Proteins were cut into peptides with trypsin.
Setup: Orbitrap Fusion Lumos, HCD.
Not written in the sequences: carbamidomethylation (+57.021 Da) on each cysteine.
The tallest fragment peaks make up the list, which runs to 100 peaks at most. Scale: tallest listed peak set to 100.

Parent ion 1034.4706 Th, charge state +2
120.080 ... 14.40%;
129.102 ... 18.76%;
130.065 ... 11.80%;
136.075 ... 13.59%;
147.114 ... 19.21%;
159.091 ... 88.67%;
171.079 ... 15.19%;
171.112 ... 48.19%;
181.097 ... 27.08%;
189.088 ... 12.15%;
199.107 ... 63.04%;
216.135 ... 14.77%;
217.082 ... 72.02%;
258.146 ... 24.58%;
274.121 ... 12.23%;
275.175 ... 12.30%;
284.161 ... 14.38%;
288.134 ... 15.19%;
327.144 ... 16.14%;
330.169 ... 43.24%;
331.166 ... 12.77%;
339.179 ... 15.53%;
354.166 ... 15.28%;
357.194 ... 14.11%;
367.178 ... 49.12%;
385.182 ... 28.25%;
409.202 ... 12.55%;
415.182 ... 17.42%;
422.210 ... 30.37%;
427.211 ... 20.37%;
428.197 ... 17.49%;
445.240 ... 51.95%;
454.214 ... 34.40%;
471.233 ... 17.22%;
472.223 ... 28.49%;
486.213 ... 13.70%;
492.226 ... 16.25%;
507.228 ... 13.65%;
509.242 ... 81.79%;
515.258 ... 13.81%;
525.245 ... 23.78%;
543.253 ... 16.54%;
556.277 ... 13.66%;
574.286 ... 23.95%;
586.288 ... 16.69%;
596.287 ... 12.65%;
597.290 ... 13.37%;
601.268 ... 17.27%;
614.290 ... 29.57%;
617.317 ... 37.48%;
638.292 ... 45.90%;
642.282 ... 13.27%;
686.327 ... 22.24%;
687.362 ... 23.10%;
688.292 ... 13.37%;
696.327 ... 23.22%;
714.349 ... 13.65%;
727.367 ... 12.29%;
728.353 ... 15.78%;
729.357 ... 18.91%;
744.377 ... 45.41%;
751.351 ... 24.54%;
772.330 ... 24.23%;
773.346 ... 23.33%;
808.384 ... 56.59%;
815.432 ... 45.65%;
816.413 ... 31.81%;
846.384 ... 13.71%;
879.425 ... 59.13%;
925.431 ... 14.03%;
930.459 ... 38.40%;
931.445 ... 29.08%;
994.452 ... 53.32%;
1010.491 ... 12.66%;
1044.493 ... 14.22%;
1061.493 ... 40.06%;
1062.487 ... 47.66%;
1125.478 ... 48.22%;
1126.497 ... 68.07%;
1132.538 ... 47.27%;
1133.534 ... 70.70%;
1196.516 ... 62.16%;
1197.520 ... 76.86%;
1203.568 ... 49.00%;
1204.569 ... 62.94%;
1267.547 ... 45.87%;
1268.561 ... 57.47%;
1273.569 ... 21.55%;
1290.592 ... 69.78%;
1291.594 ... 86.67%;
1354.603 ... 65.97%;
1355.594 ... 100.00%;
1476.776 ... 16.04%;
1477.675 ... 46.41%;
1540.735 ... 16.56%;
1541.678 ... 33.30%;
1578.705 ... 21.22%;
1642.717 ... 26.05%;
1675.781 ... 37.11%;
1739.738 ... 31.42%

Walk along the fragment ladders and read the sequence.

Precursor m/z 1034.4706 at 2+ works out to 2066.927 Da neutral mass.

Series: y; read from: C-terminus; start: water plus a proton (19.018):
y1 147.114: +128.096 = K
y2 275.175: +128.061 = Q
y3 422.210: +147.035 = M(+15.99)
y4 509.242: +87.032 = S
y5 638.292: +129.050 = E
y7 808.384: +170.092 = a gap (could be A + V, or G + L/I, in either order)
y8 879.425: +71.041 = A
y9 994.452: +115.027 = D
y10 1125.478: +131.026 = M
y11 1196.516: +71.038 = A
y12 1267.547: +71.031 = A
From: last y ion; to: whole peptide (MH+); difference: 800.39 = residues not identified by this step

b series (read from the N-terminus; start 1.007, a proton):
b2 217.082: +216.075 = a gap (could be D + T, or E + S, in either order)
b3 330.169: +113.087 = L/I
b4 427.211: +97.042 = P
b6 714.349: +287.138 = a gap (could be M + R, or T + W, in either order)

b 714.349 plus y 1267.547 differs from the neutral mass plus two protons by 87.05 = S

Result: <216.075>LP<287.138>SAAMDA<170.092>ESM(+15.99)QK, incomplete where a mass is shown. L = Leu or Ile.

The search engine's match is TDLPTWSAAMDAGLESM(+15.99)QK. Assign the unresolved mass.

Gap 216.075 -> TD (216.075)
Gap 287.138 -> TW (287.127)
Gap 170.092 -> GL (170.106)
Total: 2066.929 Da calculated, 2066.927 Da from the precursor.

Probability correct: 99%
Assigned peaks: 159.091 [immonium W]; 509.242 [y4]; 1197.520 [y11+i]; 217.082 [b2]; 1354.603 [y13]; 1204.569 [y12-64+i]; 1196.516 [y11]; 879.425 [y8]; 1268.561 [y12+i]; 808.384 [y7]; 994.452 [y9]; 445.240 [y4-64]; 1203.568 [y12-64]; 1125.478 [y10]; 1062.487 [y10-64+i]; 1132.538 [y11-64]; 638.292 [y5]; 1267.547 [y12]; 815.432 [y8-64]; 330.169 [b3]; 1061.493 [y10-64]; 930.459 [y9-64]; 1541.678 [b15-18]; 422.210 [y3]; 614.290 [internal PTWSAA]; 472.223 [internal PTWS]; 258.146 [y2-17]; 751.351 [y6]; 574.286 [y5-64]; 696.327 [b6-18]; 427.211 [b4]; 147.114 [y1]; 129.102 [y1-18]; 543.253 [internal PTWSA]; 925.431 [b9-18]; 714.349 [b6]; 409.202 [b4-18]; 275.175 [y2]; 274.121 [internal AAM]; 189.088 [a2]